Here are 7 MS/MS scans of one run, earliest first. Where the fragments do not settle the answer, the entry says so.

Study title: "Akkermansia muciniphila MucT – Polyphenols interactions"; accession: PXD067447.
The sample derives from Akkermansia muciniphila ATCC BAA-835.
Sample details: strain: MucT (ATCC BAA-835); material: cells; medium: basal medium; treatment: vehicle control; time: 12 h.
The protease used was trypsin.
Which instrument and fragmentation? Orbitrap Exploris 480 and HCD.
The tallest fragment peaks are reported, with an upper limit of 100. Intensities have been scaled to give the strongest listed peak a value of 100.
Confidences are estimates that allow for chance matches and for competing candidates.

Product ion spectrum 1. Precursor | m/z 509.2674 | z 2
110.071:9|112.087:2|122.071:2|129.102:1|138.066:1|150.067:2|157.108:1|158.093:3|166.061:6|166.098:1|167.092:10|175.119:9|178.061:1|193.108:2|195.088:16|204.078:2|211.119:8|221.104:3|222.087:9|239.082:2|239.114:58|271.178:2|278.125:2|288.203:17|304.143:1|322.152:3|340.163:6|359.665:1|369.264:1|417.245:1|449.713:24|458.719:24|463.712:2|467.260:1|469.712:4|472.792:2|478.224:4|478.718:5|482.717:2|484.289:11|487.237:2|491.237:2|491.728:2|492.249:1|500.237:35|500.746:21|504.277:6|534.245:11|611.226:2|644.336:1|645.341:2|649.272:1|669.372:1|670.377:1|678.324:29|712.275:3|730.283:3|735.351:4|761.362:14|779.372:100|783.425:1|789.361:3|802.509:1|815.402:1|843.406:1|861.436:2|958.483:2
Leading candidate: RVIDQGC(+71.04)R, toss-up, 40%; or something unlisted, toss-up, 60%
Explained peaks: {"imm R-NH3": 112.087, "y1-H2O": 157.108, "y1-NH3": 158.093, "y1": 175.119, "b3": 369.264, "b4-NH3": 467.260, "b4": 484.289, "prec-NH3^2+": 500.746, "y4": 534.245, "y5": 649.272, "b6": 669.372, "b7": 843.406, "y7": 861.436}

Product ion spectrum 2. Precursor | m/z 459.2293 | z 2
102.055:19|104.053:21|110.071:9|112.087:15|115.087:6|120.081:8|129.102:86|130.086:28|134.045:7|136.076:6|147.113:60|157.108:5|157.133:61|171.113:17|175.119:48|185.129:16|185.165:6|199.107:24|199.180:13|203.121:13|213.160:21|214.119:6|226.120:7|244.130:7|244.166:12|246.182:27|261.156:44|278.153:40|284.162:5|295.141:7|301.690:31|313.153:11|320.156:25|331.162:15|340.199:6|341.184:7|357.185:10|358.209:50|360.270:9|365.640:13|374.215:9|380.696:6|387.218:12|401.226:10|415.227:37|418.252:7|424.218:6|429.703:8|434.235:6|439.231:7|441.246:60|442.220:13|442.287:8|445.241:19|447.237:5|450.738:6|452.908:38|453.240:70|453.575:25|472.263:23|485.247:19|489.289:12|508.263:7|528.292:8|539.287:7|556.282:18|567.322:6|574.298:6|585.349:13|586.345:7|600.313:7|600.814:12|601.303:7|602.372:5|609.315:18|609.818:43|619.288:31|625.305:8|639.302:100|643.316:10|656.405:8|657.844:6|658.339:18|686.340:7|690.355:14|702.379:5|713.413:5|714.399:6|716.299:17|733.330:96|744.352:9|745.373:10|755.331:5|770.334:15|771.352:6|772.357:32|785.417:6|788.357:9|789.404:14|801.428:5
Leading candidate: ALNC(+71.04)SGGPK, very likely, 90%
Explained peaks: {"y1-H2O": 129.102, "y1-NH3": 130.086, "y1": 147.113, "a2": 157.133, "b2": 185.129, "y5-H2O^2+": 214.119, "y2": 244.166, "y3-NH3": 284.162, "y4-H2O": 340.199, "y4-NH3": 341.184, "y4": 358.209, "y5": 445.241, "y6": 619.288, "y7-NH3": 716.299, "y7": 733.330, "b8": 771.352}

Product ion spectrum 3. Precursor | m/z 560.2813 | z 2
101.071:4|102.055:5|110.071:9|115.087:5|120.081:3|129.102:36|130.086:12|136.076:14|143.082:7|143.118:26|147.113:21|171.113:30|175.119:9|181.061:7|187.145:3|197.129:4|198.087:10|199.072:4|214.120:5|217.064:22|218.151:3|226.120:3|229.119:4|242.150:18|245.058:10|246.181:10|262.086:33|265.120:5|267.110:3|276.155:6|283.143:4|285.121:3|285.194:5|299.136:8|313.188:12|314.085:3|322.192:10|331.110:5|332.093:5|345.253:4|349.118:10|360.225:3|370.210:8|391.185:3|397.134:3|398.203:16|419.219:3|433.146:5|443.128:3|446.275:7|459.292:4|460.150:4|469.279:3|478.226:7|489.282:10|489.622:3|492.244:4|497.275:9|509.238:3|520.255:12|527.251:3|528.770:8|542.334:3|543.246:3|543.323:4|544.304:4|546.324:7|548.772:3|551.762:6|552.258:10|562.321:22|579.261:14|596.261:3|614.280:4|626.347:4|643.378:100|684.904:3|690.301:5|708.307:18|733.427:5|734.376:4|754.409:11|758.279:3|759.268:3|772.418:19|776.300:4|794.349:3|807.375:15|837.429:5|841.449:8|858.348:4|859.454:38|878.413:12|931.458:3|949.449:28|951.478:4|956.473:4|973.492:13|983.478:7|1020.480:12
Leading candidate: VAAAVETSDKE, near certain, 99%
Explained peaks: {"imm E": 102.055, "a2": 143.118, "b2": 171.113, "internal AAA": 214.120, "b3": 242.150, "y2": 276.155, "a4": 285.194, "b4": 313.188, "y3": 391.185, "prec-NH3^2+": 551.762, "y5": 579.261, "y6-H2O": 690.301, "y6": 708.307, "y7": 807.375, "y8": 878.413, "y9": 949.449, "y10": 1020.480}

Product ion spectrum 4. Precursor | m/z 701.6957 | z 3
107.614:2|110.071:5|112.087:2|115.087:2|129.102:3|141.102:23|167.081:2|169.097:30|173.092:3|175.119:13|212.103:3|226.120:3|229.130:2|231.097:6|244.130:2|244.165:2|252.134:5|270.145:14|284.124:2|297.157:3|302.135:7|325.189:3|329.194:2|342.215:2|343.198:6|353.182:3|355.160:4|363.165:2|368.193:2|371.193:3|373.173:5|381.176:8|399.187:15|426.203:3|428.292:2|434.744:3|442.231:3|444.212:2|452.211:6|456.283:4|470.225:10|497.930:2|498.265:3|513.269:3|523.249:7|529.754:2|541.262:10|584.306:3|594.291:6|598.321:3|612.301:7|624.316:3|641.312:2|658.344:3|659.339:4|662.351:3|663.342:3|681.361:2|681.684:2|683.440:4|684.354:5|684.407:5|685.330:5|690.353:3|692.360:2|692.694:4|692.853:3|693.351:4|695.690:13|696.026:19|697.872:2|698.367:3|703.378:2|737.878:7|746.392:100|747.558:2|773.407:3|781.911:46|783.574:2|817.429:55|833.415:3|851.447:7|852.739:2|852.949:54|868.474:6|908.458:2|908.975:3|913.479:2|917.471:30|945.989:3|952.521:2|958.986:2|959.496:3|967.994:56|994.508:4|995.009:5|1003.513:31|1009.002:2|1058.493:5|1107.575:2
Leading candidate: PATEAAAPAQAQQPATGGRGPR, near certain, 99%
Explained peaks: {"imm R-NH3": 112.087, "a2": 141.102, "b2": 169.097, "internal AT": 173.092, "y1": 175.119, "internal QP": 226.120, "internal TE": 231.097, "b3-H2O": 252.134, "b3": 270.145, "internal ATE-H2O": 284.124, "internal PAQ": 297.157, "internal ATE": 302.135, "y3": 329.194, "internal APAQ": 368.193, "a4": 371.193, "internal ATEA": 373.173, "b4-H2O": 381.176, "b4": 399.187, "y9^2+": 434.744, "a5": 442.231, "b5-H2O": 452.211, "b5": 470.225, "a6": 513.269, "b6-H2O": 523.249, "b6": 541.262, "a7": 584.306, "b7-H2O": 594.291, "y12^2+": 598.321, "b7": 612.301, "y13^2+": 662.351, "prec-H2O^3+": 695.690, "prec-NH3^3+": 696.026, "y14^2+": 697.872, "y15-NH3^2+": 737.878, "y15^2+": 746.392, "y16-NH3^2+": 773.407, "y16^2+": 781.911, "y17^2+": 817.429, "y9-NH3": 851.447, "y18^2+": 852.949, "y9": 868.474, "y19^2+": 917.471, "y20-H2O^2+": 958.986, "y20^2+": 967.994, "y21-H2O^2+": 994.508, "y21-NH3^2+": 995.009, "y21^2+": 1003.513, "y11-NH3": 1107.575}

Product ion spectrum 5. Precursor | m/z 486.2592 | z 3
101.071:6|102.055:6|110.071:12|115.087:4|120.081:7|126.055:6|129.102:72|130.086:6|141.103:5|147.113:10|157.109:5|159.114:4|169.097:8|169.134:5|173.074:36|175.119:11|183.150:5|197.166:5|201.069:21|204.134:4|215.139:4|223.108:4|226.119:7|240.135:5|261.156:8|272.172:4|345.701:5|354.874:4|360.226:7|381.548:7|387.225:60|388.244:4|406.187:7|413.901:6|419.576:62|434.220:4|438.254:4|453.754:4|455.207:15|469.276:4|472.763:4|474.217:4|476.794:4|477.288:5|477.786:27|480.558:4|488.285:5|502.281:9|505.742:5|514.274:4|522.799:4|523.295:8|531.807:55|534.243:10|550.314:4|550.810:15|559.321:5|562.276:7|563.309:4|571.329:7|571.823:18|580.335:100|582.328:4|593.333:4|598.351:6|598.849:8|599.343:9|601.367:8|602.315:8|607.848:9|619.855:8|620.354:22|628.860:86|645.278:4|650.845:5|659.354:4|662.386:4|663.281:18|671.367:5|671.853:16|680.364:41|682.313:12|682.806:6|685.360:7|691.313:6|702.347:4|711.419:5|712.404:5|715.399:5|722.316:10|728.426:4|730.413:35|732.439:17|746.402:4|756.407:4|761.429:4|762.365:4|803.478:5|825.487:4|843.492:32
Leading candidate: ELKNIPVEQGC(+71.04)R, toss-up, 40%; or something unlisted, toss-up, 60%
Explained peaks: {"imm Q": 101.071, "a1": 102.055, "y1-H2O": 157.109, "y1": 175.119, "a2": 215.139, "y3": 406.187, "b8-NH3^2+": 453.754, "y4": 534.243, "b5-H2O": 580.335, "b5": 598.351, "y5-H2O": 645.278, "y5": 663.281, "y6": 762.365}

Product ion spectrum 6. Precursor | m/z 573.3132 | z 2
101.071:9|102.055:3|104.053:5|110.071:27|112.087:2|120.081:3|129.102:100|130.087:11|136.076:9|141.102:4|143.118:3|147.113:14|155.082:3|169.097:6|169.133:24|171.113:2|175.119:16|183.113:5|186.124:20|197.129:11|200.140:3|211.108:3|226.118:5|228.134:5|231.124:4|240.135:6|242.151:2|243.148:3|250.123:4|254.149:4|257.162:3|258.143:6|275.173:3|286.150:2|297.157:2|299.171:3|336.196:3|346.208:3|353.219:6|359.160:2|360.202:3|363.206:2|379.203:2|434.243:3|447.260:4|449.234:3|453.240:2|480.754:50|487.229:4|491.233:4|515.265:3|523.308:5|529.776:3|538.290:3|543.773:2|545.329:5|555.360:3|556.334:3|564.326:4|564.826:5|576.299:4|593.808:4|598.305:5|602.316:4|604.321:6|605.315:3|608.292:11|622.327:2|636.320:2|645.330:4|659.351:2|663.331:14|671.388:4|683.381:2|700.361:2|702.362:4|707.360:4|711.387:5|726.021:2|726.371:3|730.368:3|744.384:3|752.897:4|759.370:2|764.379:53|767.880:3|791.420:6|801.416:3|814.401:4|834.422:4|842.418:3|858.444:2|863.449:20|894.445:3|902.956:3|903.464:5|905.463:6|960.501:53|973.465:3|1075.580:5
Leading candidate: GKPVGVC(+71.04)ALCK, very likely, 90%
Explained peaks: {"y1-H2O": 129.102, "y1-NH3": 130.087, "y1": 147.113, "b2-NH3": 169.097, "b2": 186.124, "y2": 250.123, "internal PVG": 254.149, "internal PVGV": 353.219, "y3": 363.206, "y4": 434.243, "y9^2+": 480.754, "internal PVGVC(+71.04)A": 598.305, "y5": 608.292, "y6": 707.360, "y7": 764.379, "y8": 863.449, "y9": 960.501}

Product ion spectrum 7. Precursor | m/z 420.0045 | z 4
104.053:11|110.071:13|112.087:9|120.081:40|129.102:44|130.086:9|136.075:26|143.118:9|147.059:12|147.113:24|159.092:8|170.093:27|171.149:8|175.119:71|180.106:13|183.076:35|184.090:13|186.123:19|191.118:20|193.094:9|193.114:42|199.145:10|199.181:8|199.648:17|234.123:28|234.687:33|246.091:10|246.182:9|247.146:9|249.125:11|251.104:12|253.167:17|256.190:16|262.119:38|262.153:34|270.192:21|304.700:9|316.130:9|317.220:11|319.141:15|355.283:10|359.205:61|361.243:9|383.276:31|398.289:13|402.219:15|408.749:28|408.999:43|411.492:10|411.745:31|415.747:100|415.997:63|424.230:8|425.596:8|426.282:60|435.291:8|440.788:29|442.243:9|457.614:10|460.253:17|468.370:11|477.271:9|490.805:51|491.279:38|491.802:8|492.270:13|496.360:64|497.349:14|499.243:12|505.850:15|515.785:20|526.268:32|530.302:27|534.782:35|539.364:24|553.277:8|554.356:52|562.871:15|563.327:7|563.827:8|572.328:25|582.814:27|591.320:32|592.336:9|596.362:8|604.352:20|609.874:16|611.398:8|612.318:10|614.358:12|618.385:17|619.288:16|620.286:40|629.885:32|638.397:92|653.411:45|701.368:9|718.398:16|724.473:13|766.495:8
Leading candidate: LRLLIDRINQT(-18.01)PSR, very likely, 90%
Explained peaks: {"imm R-NH3": 112.087, "y1": 175.119, "y3^2+": 180.106, "b2-NH3": 253.167, "y2": 262.153, "b2": 270.192, "a3": 355.283, "y3": 359.205, "b3": 383.276, "prec-NH3^4+": 415.747, "prec-NH3^4+ isotope": 415.997, "y4-H2O": 424.230, "b7^2+": 440.788, "y4": 442.243, "a4": 468.370, "y8^2+": 477.271, "b4": 496.360, "y9-NH3^2+": 526.268, "y9^2+": 534.782, "y5-NH3": 553.277, "b9^2+": 554.356, "y10-NH3^2+": 582.814, "y10^2+": 591.320, "b10-NH3^2+": 609.874, "b10^2+": 618.385, "b6": 724.473}